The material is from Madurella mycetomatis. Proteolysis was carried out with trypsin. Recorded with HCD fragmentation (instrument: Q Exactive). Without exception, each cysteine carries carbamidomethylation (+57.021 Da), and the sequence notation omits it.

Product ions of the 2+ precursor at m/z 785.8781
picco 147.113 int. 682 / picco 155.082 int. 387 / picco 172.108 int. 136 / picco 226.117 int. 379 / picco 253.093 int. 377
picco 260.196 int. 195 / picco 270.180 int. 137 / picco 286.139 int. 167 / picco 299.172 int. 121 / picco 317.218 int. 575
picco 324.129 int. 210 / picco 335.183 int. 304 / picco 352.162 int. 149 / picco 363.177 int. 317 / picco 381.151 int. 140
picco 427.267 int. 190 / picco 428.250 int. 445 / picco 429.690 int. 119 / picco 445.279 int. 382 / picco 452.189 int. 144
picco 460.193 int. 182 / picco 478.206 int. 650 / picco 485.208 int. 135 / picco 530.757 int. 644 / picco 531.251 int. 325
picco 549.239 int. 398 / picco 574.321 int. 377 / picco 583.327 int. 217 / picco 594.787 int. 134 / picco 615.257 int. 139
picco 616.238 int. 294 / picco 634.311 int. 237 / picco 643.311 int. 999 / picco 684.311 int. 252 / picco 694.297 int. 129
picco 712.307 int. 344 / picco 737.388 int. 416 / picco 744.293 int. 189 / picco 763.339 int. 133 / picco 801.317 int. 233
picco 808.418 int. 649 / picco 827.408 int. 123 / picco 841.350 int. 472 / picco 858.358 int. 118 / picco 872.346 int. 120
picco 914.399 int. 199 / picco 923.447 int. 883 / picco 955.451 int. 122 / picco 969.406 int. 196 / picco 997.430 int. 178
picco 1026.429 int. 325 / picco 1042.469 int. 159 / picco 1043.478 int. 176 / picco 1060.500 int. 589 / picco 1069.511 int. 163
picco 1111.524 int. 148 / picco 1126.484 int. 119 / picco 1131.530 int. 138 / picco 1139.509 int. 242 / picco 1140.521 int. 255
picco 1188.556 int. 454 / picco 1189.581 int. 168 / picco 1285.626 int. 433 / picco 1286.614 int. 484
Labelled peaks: 147.11 y1+; 155.08 internal PG; 226.12 internal PGA; 253.09 internal HD; 260.20 y2+; 286.14 b3+; 299.17 internal QGL; 317.22 y3+; 324.13 internal AHD; 363.18 internal PGAH; 381.15 internal GAHD; 427.27 y4-H2O+; 428.25 y4-NH3+; 445.28 y4+; 478.21 internal PGAHD; 530.76 y9++; 549.24 internal PGAHDA; 574.32 y5+; 594.79 y11++; 634.31 y12-H2O++; 643.31 y12++; 737.39 y6+; 763.34 b8+; 808.42 y7+; 923.45 y8+; 997.43 b10+; 1043.48 y9-NH3+; 1060.50 y9+; 1126.48 b11+; 1131.53 y10+; 1188.56 y11+; 1285.63 y12+
Peptide candidates:
1. GDLPGAHDAYEQGLK, probability 0.99
Precursor mass error: -0.4 ppm
Backbone bonds with an ion: 12 of 14
Source protein: Heat shock protein sti1 (MMYC01_203500, A0A175W6P7)
Protein's organism: Madurella mycetomatis
Observed mass: 1569.742 Da
Residues whose order the peaks leave open: G1-L3